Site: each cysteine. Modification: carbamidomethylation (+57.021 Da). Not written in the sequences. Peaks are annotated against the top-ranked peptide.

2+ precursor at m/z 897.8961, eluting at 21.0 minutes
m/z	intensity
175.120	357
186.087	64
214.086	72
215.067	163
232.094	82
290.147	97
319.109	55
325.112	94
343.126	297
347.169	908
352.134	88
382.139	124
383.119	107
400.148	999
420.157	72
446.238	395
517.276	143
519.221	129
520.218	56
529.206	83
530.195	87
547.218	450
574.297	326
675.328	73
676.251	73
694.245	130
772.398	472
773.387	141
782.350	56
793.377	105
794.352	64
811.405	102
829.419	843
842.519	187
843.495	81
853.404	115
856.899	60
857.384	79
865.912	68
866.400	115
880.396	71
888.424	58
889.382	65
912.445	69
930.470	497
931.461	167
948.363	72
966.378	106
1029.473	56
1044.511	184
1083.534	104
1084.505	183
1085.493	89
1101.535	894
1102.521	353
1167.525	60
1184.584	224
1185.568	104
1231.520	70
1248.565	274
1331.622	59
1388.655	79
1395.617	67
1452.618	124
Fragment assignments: {"175.12": "y1 +R", "290.15": "y2 +D", "347.17": "y3 +G", "446.24": "y4 +V", "517.28": "y5 +A", "574.30": "y6 +G", "772.40": "y8 +PT", "829.42": "y9 +G", "930.47": "y10 +T", "1044.51": "y11 +N", "1101.54": "y12 +G", "1248.57": "y13 +M[Oxidation]", "215.07": "b2 +[Formyl]-GE", "343.13": "b3 +Q", "400.15": "b4 +G", "547.22": "b5 +F", "811.41": "y9-H2O", "1084.51": "y12-NH3", "1388.66": "y15-CH4SO", "782.35": "y16-NH3++", "325.11": "b3-H2O", "382.14": "b4-H2O", "383.12": "b4-NH3", "529.21": "b5-H2O", "530.20": "b5-NH3", "948.36": "b9-H2O", "519.22": "a5", "889.38": "p-NH3++", "186.09": "int QG", "319.11": "int M[Oxidation]GN", "352.13": "int GFM[Oxidation]", "420.16": "int M[Oxidation]GNT"}
Candidate peptides: {"[Formyl]-GEQGFM[Oxidation]GNTGPTGAVGDR": 0.75}
Neutral mass: 1793.778 Da

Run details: Sampled organism(s): Homo sapiens. Pediatric focal segmental glomerulosclerosis patients were compared by steroid response to find proteins and pathways linked to steroid resistance. Formalin-fixed paraffin-embedded renal biopsies from steroid-sensitive and steroid-resistant patients were profiled by label-free LC-MS/MS proteomics. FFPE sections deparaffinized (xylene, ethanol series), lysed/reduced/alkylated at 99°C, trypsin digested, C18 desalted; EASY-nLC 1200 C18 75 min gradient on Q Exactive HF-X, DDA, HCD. The sample: material: kidney biopsy, formalin-fixed paraffin-embedded; clinical group: focal segmental glomerulosclerosis (children). Digestion protease: trypsin. The technique used to fragment the peptides was HCD.